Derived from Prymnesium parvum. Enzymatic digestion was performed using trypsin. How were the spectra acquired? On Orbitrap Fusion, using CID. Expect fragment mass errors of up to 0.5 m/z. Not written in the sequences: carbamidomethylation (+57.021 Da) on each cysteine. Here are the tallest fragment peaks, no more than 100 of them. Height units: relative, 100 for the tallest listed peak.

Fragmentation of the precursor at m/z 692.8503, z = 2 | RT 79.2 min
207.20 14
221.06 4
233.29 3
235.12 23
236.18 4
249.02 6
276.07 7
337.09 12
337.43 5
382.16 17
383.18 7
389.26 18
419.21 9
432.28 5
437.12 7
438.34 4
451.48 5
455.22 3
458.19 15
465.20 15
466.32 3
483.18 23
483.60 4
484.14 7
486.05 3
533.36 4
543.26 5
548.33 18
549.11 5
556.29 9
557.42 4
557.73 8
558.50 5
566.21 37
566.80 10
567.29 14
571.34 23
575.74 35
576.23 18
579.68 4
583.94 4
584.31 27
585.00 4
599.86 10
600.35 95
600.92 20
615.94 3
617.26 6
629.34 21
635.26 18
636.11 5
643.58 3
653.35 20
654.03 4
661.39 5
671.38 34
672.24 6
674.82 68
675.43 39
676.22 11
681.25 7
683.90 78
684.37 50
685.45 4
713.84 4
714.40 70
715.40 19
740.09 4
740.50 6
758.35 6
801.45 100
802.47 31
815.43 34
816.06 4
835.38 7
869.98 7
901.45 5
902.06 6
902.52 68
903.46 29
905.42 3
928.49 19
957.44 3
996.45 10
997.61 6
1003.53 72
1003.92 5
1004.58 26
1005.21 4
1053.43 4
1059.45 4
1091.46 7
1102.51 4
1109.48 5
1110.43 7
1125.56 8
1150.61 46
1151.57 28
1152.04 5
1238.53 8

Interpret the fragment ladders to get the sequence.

Precursor neutral mass is 1383.686 Da (m/z 692.8503, charge state 2+).

From a start of water plus a proton (19.018), the y ions read from the C-terminal end:
y2 276.07: +257.05 = possibly A + W, or C(+57.02) + P, or E + K/Q, or R + T
y3 389.26: +113.19 = L/I
y5 617.26: +228.00 = possibly D + L/I, or E + V, or M + P, or N + N
y6 714.40: +97.14 = P
y7 801.45: +87.05 = S
y8 902.52: +101.07 = T
y9 1003.53: +101.01 = T
y10 1150.61: +147.08 = F
Delta mass, final y ion to intact peptide (MH+): 234.08 = possibly A + Y, or F + S, or H + P, or M(+15.99) + S

Here is the b series, read from the N-terminus and starting from a proton (1.007):
b2 235.12: +234.11 = possibly A + Y, or F + S, or H + P, or M(+15.99) + S
b3 382.16: +147.04 = F
b4 483.18: +101.02 = T
b5 584.31: +101.13 = T
b6 671.38: +87.07 = S
b ion 996.45: +325.07 = a gap (residues unknown)
b ion 1109.48: +113.03 = L/I
b ion 1238.53: +129.05 = E
Subtracting water and the last b ion from MH+: 128.15 = K/Q

Putting the steps together: [gap 234.11]FTTSP[gap 228.00]LE(K/Q). This is not a full sequence. Read L as L or I.

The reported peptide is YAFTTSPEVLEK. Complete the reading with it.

234.11 Da is YA, whose residues add up to 234.100.
228.00 Da is EV, whose residues add up to 228.111.
The peptide's calculated mass is 1383.692 Da.

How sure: 99%
Fragment matches: 207.20: a2; 235.12: b2; 276.07: y2; 382.16: b3; 389.26: y3; 455.22: a4; 465.20: b4-H2O; 466.32: b4-H2O M+1; 483.18: b4; 556.29: a5; 566.21: b5-H2O; 566.80: y10-H2O++; 575.74: y10++; 584.31: b5; 600.35: y5-NH3; 617.26: y5; 653.35: b6-H2O; 671.38: b6; 672.24: b6 M+1; 683.90: p-H2O++; 714.40: y6; 715.40: y6 M+1; 801.45: y7; 802.47: y7 M+1; 902.52: y8; 903.46: y8 M+1; 996.45: b9; 997.61: b9 M+1; 1003.53: y9; 1091.46: b10-H2O; 1109.48: b10; 1150.61: y10; 1151.57: y10 M+1; 1238.53: b11